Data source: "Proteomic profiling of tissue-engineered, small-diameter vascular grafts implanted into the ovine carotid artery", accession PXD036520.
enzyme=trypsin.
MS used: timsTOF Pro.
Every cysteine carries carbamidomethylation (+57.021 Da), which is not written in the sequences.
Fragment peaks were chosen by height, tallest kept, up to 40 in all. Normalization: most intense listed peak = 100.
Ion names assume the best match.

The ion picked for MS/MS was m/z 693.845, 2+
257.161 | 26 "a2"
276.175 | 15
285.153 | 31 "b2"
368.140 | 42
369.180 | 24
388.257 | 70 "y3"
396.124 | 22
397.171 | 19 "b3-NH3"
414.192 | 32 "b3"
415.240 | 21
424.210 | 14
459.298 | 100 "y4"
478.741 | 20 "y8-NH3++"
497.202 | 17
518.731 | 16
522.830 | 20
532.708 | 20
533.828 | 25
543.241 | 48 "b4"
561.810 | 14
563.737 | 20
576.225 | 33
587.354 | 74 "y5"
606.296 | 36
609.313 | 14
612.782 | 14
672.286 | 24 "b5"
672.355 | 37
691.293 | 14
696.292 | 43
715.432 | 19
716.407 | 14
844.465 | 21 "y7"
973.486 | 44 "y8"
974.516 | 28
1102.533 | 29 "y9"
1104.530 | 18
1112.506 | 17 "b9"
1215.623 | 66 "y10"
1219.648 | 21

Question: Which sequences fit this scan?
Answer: [Carbamyl]-QLEEEQQALQK 90%